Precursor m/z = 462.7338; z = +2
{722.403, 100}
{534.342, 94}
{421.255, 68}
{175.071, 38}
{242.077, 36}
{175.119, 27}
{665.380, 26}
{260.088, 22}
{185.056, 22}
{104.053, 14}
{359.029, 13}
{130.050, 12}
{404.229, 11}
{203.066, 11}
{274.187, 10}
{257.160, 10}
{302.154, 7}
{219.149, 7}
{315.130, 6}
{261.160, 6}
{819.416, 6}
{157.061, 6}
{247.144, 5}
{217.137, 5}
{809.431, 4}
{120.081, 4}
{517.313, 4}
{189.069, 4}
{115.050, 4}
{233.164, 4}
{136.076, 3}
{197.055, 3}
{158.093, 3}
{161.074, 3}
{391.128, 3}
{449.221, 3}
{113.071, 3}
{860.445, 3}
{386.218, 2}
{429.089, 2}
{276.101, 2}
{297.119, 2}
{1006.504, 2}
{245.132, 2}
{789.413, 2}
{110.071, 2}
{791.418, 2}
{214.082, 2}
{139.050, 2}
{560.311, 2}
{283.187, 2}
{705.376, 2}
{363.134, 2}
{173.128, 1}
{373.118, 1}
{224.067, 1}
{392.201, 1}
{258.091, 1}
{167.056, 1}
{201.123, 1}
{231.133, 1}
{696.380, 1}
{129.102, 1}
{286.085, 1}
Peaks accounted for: immonium M (104.053); immonium F (120.081); y1-NH3 (158.093); int. GM-CO (161.074); a2 (175.071); y1 (175.119); b2-H2O (185.056); int. GM (189.069); b2 (203.066); int. MI-CO (217.137); int. FV-CO (219.149); int. IF-CO (233.164); b3-H2O (242.077); int. MI (245.132); int. FV (247.144); y2-NH3 (257.160); int. SGM-H2O (258.091); b3 (260.088); int. IF (261.160); y2 (274.187); int. SGM (276.101); int. GMI (302.154); a4 (363.134); b4-H2O (373.118); b4 (391.128); int. MIF (392.201); y3-NH3 (404.229); y3 (421.255); int. GMIF (449.221); y4-NH3 (517.313); y4 (534.342); y5 (665.380); y6-NH3 (705.376); y6 (722.403); y7-H2O (791.418); y7 (809.431)
Top hit: DSGMIFVR
Confidence: 0.99
Modified residues: none | Calculated mass: 923.4535 Da | Share of listed intensity explained: 86% | Order not fixed by the main ion series: none

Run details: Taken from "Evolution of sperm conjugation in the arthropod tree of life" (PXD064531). Experimental condition: organism: Cuerna striata; material: spermatostyles (pooled from several males); extract: SDS-PAGE gel slice, in-gel tryptic digest; fraction: gel slice 3. The protein sample was treated with trypsin for digestion. The mass spectrometer used for acquisition was Orbitrap Fusion Lumos.